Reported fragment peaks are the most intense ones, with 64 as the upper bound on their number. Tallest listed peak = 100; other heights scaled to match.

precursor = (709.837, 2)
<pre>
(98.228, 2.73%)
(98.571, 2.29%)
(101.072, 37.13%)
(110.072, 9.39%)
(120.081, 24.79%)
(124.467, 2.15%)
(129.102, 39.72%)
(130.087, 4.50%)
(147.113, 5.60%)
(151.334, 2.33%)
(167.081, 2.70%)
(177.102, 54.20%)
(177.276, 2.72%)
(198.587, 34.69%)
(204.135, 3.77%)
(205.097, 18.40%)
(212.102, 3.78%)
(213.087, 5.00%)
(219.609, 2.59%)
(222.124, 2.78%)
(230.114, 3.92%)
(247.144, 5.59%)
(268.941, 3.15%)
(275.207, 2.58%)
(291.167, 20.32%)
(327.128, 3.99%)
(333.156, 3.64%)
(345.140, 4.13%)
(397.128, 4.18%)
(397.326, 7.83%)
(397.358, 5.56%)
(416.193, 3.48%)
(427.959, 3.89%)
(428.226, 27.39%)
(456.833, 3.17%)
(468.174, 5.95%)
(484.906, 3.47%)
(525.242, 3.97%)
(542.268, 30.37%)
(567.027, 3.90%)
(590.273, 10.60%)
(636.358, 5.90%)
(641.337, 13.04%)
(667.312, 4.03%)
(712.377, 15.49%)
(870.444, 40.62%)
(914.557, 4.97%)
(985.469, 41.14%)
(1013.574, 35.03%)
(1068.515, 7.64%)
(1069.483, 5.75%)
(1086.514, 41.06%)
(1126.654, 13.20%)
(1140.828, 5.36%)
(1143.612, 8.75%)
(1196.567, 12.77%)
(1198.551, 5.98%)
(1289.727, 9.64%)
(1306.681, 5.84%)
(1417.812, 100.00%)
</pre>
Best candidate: GFQTDGTAVNHSGK
Match confidence: 0.99
Modifications: none | Calculated monoisotopic mass: 1417.6586 Da | Matched intensity: 60% | Protein match: HAMP domain protein (FUT82_10815, A0A0B7GWJ1) | Order not shown by the fragments: G1-F2, G6-T7
What each peak is:
mz,ion
101.072,imm(Q)
110.072,imm(H)
120.081,imm(F)
129.102,y1-H2O
130.087,y1-NH3
147.113,y1
177.102,a2
204.135,y2
205.097,b2
212.102,int QT-H2O
230.114,int QT
291.167,y3
327.128,int QTD-H2O
333.156,b3
345.140,int QTD
416.193,b4-H2O
428.226,y4
525.242,y5-NH3
542.268,y5
641.337,y6
712.377,y7
870.444,y9
985.469,y10
1068.515,y11-H2O
1069.483,y11-NH3
1086.514,y11
1196.567,y12-H2O

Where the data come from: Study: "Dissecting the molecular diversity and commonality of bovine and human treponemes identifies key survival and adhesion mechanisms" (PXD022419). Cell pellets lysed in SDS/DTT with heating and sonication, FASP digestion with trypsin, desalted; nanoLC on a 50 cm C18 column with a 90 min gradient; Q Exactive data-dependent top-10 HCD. Recorded for this sample: organism: Treponema phagedenis; material: cell pellet. The protease here was trypsin. Instrument of acquisition: Q Exactive.